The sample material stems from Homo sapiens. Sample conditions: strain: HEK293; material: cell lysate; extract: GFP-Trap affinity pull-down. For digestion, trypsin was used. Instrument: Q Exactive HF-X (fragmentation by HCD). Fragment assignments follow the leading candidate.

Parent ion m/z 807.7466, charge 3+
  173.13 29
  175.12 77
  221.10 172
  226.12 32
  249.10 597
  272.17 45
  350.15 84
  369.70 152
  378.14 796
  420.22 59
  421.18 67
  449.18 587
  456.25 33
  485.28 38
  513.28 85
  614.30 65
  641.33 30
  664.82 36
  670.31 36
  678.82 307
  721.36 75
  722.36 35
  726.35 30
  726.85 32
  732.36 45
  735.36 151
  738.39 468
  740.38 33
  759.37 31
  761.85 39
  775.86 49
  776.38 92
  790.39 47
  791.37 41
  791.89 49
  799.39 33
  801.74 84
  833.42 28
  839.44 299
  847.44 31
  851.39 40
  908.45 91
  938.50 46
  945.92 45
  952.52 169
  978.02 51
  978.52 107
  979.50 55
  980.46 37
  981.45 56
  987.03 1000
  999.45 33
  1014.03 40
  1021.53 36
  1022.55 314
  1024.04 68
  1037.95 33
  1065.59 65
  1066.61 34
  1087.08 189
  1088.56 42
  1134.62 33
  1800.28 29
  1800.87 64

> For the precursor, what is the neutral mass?
The calculation (m/z − 1.00728) × 3 returns 2420.218 Da.

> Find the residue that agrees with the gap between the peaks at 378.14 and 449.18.
Here the gap is 71.04, a match for alanine (A) with its residue mass of 71.04.

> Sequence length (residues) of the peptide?
It has 22 residues.

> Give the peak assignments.
175.12 = y1 +R | 272.17 = y2 +P | 456.25 = y4 +PS | 513.28 = y5 +G | 641.33 = y6 +Q | 738.39 = y7 +P | 369.70 = y7^2 | 839.44 = y8 +T | 420.22 = y8^2 | 952.52 = y9 +L | 938.50 = y17^2 | 987.03 = y18^2 +P | 1022.55 = y19^2 +A | 1087.08 = y20^2 +E | 249.10 = b2 +(pyro)-QH | 378.14 = b3 +E | 449.18 = b4 +A | 614.30 = b11^2 | 678.82 = b12^2 +E | 735.36 = b13^2 +L | 721.36 = y7-NH3 | 978.02 = y18-H2O^2 | 978.52 = y18-NH3^2 | 1014.03 = y19-NH3^2 | 726.35 = b13-H2O^2 | 726.85 = b13-NH3^2 | 833.42 = b15-H2O^2 | 221.10 = a2 | 350.15 = a3 | 421.18 = a4 | 801.74 = precursor-H2O^3 | 226.12 = internal PQ

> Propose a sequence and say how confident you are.
(pyro)-QHEAPSNRPLNELLTPQGPSPR (prob. 99%)

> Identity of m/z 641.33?
At m/z 641.33 the ion is y6, which denotes the last 6 residues (QGPSPR), charge 1+.

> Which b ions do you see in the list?
b2, b3, b4, b11, b12 and b13.